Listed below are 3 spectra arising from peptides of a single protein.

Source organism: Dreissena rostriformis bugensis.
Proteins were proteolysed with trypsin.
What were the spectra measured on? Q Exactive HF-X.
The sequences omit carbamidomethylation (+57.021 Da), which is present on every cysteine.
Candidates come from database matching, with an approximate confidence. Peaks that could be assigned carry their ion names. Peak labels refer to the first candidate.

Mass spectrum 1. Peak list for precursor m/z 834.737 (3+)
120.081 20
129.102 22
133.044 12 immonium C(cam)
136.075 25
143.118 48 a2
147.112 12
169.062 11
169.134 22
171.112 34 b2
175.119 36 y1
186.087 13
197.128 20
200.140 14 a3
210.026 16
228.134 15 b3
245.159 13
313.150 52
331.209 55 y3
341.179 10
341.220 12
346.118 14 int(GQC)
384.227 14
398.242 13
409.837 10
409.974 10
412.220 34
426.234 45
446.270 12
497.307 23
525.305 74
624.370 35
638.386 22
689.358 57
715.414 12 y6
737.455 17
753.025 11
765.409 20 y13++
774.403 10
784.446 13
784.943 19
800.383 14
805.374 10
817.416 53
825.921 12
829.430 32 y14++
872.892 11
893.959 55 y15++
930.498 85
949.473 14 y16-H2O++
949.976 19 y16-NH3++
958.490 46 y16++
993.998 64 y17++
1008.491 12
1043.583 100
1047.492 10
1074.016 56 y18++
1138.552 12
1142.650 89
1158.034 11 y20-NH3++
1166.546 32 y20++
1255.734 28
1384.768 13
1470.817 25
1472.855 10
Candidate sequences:
1. AVGQCAEEQENMVIIDRLDGVR: 99%

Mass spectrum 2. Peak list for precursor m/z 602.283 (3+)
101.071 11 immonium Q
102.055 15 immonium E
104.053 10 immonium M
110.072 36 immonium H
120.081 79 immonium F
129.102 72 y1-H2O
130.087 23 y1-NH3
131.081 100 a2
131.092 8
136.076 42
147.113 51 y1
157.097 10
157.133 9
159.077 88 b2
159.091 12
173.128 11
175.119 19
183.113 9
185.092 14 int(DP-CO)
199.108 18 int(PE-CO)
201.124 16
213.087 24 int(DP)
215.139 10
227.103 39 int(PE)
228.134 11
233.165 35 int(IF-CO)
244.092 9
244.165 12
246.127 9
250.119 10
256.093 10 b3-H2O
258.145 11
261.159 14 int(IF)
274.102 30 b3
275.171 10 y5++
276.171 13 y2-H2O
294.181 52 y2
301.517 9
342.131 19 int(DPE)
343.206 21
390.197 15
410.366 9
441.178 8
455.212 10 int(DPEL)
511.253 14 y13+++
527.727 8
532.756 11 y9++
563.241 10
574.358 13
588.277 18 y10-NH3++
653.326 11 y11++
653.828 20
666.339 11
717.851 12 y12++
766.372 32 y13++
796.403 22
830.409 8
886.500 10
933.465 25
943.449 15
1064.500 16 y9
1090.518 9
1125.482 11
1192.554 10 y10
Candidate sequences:
1. SADPELQM(ox)HCAAAIFK: 95%

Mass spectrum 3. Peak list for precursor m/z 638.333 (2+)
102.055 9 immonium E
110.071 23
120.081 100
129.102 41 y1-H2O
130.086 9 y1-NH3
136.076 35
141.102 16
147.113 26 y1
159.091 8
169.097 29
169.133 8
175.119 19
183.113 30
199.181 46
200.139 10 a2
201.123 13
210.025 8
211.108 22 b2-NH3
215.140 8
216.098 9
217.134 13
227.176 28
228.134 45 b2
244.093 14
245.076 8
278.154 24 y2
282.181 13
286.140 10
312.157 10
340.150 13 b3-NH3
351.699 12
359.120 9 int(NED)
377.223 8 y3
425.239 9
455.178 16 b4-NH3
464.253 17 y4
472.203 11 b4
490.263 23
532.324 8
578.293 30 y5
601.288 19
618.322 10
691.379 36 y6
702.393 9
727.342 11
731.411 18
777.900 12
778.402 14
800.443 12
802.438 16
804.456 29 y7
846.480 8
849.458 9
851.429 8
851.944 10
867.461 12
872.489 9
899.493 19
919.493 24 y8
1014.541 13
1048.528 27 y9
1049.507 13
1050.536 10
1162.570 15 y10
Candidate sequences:
1. LNEDLLNSVMK: 99%

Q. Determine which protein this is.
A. Armadillo repeat-containing protein 4 (DPMN_123725, A0A9D4GY17, Dreissena polymorpha).

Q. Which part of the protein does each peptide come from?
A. LNEDLLNSVMK (27-37), SADPELQMHCAAAIFK (692-707), AVGQCAEEQENMVIIDRLDGVR (828-849).

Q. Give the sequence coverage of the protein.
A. 49/1052 residues (5%).